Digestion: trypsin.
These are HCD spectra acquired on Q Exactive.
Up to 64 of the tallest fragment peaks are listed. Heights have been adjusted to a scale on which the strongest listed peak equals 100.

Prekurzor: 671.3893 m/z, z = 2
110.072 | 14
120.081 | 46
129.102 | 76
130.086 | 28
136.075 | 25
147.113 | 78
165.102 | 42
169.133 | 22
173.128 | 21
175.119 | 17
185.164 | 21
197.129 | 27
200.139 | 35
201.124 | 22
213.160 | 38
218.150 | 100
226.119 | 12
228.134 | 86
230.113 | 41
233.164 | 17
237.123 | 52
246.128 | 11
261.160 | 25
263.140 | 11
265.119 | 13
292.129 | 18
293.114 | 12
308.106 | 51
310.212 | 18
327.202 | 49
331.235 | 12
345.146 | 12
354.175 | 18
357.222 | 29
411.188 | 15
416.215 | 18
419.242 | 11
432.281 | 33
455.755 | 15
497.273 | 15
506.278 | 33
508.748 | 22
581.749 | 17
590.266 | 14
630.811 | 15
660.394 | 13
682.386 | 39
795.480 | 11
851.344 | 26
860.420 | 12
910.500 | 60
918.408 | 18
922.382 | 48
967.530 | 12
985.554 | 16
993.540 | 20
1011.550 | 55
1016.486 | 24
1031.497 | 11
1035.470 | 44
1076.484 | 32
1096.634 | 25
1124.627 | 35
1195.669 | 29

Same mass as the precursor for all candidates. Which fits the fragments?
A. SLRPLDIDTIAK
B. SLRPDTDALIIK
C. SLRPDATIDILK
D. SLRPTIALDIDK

Choose A, SLRPLDIDTIAK. How many b and y ions does each candidate match? 16 for A, 5 for B, 5 for C and 5 for D.

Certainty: confident, 99%
Annotation:
218.150 y(2)
147.113 y(1)
129.102 y(1)-H2O
910.500 b(8)
1011.550 b(9)
682.386 b(6)
200.139 y(2)-H2O
1124.627 b(10)
432.281 y(4)
506.278 b(9)++
357.222 b(3)
1195.669 b(11)
130.086 y(1)-NH3
1096.634 a(10)
201.124 b(2)
173.128 a(2)
993.540 b(9)-H2O
985.554 y(9)
497.273 b(9)-H2O++
455.755 b(8)++
660.394 y(6)
331.235 y(3)
795.480 b(7)